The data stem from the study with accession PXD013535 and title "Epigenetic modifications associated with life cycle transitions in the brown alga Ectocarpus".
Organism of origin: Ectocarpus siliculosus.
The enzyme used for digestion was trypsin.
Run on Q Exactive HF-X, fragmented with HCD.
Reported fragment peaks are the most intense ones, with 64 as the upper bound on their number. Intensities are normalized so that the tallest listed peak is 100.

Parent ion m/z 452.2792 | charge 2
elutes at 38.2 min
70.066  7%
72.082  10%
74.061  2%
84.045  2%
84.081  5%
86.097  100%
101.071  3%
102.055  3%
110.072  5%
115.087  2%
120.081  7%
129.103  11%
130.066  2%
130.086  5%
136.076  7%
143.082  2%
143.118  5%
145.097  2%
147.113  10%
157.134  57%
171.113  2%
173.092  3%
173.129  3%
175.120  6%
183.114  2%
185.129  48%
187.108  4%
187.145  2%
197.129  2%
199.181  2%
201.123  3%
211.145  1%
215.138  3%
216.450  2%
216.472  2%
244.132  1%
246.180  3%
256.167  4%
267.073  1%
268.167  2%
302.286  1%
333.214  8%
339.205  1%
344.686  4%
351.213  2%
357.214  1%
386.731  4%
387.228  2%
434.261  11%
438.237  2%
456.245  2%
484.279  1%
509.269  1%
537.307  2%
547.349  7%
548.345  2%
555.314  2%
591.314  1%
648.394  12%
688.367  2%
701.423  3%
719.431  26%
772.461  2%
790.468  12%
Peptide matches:
- LAATLTSVK - 0.99
Formula: C40H74N10O13
Calculated mass: 902.5437 Da
Mass error: +0.2 ppm
Share of listed intensity explained: 81%
From protein: Long chain acyl-coA synthetase (LACS, D7G3T1)
Species: Ectocarpus siliculosus
Measured neutral mass: 902.544 Da
Fragment assignments:
72.082,V immonium
74.061,T immonium
84.081,K-NH3 immonium
86.097,L/I immonium
115.087,int(AA-CO)
129.103,y1-H2O
130.086,y1-NH3
143.082,int(AA)
145.097,int(AT-CO)
147.113,y1
157.134,a2
173.092,int(AT)
185.129,b2
187.108,int(SV)
187.145,int(TL-CO)
197.129,int(TL-H2O)
215.138,int(TL)
244.132,int(AAT)
246.180,y2
256.167,b3
333.214,y3
339.205,b4-H2O
351.213,y7-H2O++
357.214,b4
386.731,y8-H2O++
387.228,y8-NH3++
434.261,y4
547.349,y5
648.394,y6
701.423,y7-H2O
719.431,y7
772.461,y8-H2O
790.468,y8